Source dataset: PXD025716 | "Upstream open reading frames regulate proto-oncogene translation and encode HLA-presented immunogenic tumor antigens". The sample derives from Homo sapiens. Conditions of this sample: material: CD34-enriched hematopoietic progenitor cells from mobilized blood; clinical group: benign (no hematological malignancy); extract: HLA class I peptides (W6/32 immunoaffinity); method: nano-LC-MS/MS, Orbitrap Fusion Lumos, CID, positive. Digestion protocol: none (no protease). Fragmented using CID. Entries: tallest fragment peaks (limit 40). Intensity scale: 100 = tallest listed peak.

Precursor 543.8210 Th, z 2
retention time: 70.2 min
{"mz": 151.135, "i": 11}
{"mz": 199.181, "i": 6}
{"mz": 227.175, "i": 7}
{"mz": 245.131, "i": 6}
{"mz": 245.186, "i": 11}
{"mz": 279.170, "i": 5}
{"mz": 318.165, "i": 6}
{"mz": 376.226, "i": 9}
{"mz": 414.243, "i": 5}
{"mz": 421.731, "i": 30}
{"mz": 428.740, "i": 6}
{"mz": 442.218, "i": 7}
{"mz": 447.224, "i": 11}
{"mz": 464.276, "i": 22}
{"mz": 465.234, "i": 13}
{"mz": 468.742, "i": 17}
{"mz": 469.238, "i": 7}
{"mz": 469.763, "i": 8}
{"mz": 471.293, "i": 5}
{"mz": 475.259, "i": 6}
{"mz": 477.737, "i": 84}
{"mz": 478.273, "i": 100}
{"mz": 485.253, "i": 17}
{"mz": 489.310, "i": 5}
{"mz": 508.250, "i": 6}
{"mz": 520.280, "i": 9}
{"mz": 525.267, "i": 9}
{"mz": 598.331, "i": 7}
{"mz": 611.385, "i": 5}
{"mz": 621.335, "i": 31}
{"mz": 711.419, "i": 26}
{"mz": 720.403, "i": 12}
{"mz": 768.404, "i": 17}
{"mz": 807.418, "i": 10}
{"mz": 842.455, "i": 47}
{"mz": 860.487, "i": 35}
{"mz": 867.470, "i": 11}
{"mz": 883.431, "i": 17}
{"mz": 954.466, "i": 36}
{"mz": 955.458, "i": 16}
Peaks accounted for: 245.19 (y2+ +LL), 376.23 (y3+ +M), 489.31 (y4+ +I), 598.33 (b5+), 711.42 (b6+ +I), 842.46 (b7+ +M), 421.73 (b7++), 478.27 (b8++ +L), 227.18 (y2-H2O+), 469.76 (b8-NH3++)
Top candidate: QRDVVIMLL
Probability: 98%
Mods: none
Formula: C48H87N13O13S
Calculated monoisotopic mass: 1085.6267 Da
Explained intensity: 36%
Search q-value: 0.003
From protein: Ras-related protein Rab-37 (RAB37, Q96AX2)
Order taken from the database: Q1-V5